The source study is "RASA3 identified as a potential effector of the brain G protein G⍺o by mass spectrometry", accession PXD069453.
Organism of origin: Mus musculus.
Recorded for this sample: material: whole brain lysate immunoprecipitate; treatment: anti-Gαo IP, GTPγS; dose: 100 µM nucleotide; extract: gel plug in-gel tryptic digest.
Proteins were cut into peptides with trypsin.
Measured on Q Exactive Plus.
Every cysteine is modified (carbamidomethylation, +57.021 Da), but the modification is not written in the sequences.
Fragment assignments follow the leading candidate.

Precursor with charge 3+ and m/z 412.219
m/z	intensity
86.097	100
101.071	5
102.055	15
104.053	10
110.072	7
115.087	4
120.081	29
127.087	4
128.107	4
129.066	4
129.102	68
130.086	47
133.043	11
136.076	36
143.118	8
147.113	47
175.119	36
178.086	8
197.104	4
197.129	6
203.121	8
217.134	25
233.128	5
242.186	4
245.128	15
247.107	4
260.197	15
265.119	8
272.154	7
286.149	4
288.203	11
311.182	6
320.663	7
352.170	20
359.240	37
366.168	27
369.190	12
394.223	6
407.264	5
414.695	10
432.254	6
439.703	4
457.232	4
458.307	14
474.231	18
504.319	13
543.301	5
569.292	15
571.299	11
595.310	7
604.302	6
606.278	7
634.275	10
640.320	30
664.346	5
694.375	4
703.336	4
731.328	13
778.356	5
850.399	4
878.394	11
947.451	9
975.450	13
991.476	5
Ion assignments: y1 +K = 147.113, y2 +I = 260.197, y3 +F = 407.264, y4 +P = 504.319, y5 +C = 664.346, y9^2 = 569.292, b3 +PGR = 311.182, b5 +PY = 571.299, b6 +C = 731.328, b6^2 = 366.168, b7^2 +P = 414.695, b8 +F = 975.450, y1-H2O = 129.102, y1-NH3 = 130.086, y2-H2O = 242.186, a2 = 127.087, a5 = 543.301, a6 = 703.336, a8 = 947.451, int. PF-CO = 217.134, int. PF = 245.128, int. PYCPFI = 778.356, imm L/I = 86.097, imm F = 120.081, imm C(cam) = 133.043, imm Y = 136.076
Leading candidate: PGRPYCPFIK (near certain, 99%)
Chemical formula: C58H87N15O13S; Theoretical neutral mass: 1233.6328 Da; Backbone bonds with an ion: 7 of 9; From protein: Drebrin (Dbn1, Q9QXS6); Location: 320-329; Observed mass: 1233.635 Da